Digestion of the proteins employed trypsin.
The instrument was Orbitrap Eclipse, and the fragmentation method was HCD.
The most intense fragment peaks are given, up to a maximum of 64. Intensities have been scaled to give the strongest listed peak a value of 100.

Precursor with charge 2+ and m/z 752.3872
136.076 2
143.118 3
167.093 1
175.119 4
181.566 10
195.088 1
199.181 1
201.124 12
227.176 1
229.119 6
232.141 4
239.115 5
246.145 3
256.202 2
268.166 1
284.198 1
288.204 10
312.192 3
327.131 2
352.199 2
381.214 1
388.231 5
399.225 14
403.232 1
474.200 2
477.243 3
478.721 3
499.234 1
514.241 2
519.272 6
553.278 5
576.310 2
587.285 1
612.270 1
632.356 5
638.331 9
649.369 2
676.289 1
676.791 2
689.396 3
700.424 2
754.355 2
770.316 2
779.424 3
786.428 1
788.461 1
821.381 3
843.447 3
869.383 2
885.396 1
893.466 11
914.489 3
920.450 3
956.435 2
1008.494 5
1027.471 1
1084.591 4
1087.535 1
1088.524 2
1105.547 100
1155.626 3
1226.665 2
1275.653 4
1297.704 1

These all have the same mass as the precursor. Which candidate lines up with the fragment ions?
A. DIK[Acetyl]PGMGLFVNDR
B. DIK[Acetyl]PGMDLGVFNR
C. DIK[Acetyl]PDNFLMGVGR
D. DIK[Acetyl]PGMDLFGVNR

C.

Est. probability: 0.99
Peak labels: 143.12 (imm K(ac)), 175.12 (y1), 201.12 (a2), 229.12 (b2), 232.14 (y2), 256.20 (internal IK[Acetyl]-CO), 268.17 (internal K[Acetyl]P), 284.20 (internal IK[Acetyl]), 327.13 (internal PDN), 381.21 (b3-H2O), 388.23 (y4), 399.23 (b3), 474.20 (internal PDNF), 519.27 (y5), 553.28 (y10++), 587.29 (b10++), 632.36 (y6), 638.33 (y11++), 779.42 (y7), 893.47 (y8), 1008.49 (y9), 1087.54 (y10-H2O), 1088.52 (y10-NH3), 1105.55 (y10), 1275.65 (y11)